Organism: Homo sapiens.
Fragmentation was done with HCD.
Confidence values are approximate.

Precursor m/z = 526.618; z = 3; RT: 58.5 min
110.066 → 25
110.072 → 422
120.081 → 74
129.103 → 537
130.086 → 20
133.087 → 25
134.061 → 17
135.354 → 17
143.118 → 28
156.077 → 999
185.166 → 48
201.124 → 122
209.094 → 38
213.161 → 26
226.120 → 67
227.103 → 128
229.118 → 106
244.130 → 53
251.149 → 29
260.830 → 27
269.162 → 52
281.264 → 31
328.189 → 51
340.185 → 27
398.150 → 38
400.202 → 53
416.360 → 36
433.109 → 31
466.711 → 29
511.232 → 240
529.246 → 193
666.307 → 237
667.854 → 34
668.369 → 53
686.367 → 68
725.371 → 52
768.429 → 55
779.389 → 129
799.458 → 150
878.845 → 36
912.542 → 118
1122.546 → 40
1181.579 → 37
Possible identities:
1. KDLVETLLHEMIH (near certain)
Share of listed intensity explained: 76% | Source protein: DNA-dependent metalloprotease SPRTN (SPRTN, Q9H040) | Residues: 103-115 | Observed mass: 1576.832 Da
Annotation: 110.072 is imm. H, 156.077 is y1, 185.166 is int(LV-28), 201.124 is int(DL-28), 213.161 is int(LV), 226.120 is b2-18, 227.103 is b2-17, 229.118 is int(DL), 244.130 is b2, 251.149 is y2-18, 269.162 is y2, 328.189 is int(DLV), 340.185 is b3-17, 398.150 is int(HEM), 400.202 is y3, 511.232 is y4-18, 529.246 is y4, 666.307 is y5, 667.854 is y11(2+), 668.369 is b6-18, 686.367 is b6, 725.371 is y12(2+), 779.389 is y6, 799.458 is b7, 912.542 is b8